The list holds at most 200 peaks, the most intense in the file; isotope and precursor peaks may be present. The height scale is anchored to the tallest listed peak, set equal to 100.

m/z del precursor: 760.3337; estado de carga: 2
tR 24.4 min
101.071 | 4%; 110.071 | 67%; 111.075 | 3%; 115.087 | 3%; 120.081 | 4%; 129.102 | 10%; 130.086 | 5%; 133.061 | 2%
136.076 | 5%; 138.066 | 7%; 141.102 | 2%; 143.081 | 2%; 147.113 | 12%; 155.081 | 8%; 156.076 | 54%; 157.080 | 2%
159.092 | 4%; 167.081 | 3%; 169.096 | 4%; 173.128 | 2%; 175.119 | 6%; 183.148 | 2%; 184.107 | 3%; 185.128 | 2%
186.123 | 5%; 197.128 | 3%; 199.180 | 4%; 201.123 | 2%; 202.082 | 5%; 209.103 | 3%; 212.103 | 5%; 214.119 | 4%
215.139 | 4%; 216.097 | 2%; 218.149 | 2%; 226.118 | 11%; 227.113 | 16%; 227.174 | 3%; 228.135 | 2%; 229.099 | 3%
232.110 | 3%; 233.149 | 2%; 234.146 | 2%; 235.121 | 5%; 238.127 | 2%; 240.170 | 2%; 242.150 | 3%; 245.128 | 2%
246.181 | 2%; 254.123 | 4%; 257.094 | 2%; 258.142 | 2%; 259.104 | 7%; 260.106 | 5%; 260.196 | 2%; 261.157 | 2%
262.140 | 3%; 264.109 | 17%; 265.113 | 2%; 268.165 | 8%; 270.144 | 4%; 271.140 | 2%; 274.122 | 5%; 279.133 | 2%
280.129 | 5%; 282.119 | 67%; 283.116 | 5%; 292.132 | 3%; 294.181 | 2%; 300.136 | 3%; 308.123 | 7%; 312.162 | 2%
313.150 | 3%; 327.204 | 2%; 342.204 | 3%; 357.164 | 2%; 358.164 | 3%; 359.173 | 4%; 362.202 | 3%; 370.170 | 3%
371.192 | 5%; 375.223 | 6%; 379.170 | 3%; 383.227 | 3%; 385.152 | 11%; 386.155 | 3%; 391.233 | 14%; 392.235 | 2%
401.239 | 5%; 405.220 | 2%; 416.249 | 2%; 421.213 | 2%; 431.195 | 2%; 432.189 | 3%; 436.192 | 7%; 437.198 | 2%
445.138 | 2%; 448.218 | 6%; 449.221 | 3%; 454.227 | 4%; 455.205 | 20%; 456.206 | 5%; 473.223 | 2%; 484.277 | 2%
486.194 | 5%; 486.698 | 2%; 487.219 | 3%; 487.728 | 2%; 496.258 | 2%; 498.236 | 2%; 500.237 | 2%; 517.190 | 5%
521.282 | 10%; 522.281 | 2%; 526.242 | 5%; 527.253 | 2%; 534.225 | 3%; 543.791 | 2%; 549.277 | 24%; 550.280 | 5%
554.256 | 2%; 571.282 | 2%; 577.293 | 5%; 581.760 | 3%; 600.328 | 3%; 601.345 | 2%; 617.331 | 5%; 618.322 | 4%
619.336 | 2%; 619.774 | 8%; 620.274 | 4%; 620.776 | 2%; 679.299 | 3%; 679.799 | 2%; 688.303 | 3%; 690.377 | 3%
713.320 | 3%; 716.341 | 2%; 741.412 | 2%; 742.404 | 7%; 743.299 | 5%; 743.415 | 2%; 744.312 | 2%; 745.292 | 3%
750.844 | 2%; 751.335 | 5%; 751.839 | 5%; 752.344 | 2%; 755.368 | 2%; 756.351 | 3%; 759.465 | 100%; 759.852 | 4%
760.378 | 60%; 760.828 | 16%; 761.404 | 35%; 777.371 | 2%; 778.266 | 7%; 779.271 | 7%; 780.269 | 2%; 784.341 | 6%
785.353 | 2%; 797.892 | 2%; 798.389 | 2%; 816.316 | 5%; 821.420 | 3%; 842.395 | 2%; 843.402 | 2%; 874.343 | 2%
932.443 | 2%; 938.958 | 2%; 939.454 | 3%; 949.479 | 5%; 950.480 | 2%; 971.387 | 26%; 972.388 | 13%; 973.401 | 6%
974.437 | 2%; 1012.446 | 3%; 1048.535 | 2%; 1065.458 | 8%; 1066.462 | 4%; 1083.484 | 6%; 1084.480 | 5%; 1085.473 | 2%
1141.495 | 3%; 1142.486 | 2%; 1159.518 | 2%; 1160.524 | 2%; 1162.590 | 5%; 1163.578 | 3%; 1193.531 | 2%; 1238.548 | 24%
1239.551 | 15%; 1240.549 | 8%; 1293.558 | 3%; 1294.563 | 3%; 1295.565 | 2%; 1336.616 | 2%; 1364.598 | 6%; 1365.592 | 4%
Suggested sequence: SGHPGLPMGC[Carbamidomethyl]APMAH (0.99)
Mods: carbamidomethylation on C10
Share of listed intensity explained: 43%
Bond coverage: 12 of 14
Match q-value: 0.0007
Termini: one end was not made by the enzyme
Peak identities: H immonium = 110.071, H immonium isotope = 111.075, y1-H2O+ = 138.066, internal AP-CO = 141.102, internal PG = 155.081, y1+ = 156.076, y1+ isotope = 157.080, internal AP = 169.096, y2-H2O+ = 209.103, y2+ = 227.113, internal PM = 229.099, a3+ = 254.123, b3-H2O+ = 264.109, b3-H2O+ isotope = 265.113, internal PGL = 268.165, b3+ = 282.119, internal APM = 300.136, b4+ = 379.170, b5+ = 436.192, y4-H2O+ = 437.198, y4+ = 455.205, y4+ isotope = 456.206, y9++ = 486.194, y9++ isotope = 486.698, internal PGLPM = 496.258, internal PMGC[Carbamidomethyl]A = 517.190, a6+ = 521.282, a6+ isotope = 522.281, y5+ = 526.242, b6+ = 549.277, b6+ isotope = 550.280, b12++ = 581.760, y12++ = 619.774, y12++ isotope = 620.274, y12++ 2nd isotope = 620.776, y13++ = 688.303, y7+ = 743.299, precursor-H2O++ = 751.335, precursor-H2O++ isotope = 751.839, precursor-H2O++ 2nd isotope = 752.344, b8+ = 777.371, y8+ = 874.343, y9+ = 971.387, y9+ isotope = 972.388, b11+ = 1065.458, b11+ isotope = 1066.462, y11+ = 1141.495, y12+ = 1238.548, y12+ isotope = 1239.551, y12+ 2nd isotope = 1240.549, b13+ = 1293.558, b13+ isotope = 1294.563, b13+ 2nd isotope = 1295.565, b14+ = 1364.598, b14+ isotope = 1365.592

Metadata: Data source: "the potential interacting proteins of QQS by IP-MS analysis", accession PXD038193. The biological material was derived from Arabidopsis thaliana. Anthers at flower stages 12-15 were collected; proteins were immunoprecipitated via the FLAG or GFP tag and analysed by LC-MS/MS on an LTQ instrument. Sample details: material: anthers; time: flower stage 12-15; genotype: QQS overexpression (35S:QQS-Flag); extract: anti-FLAG immunoprecipitation. Proteins were digested with trypsin. The instrument in this experiment was LTQ; ions were fragmented by HCD.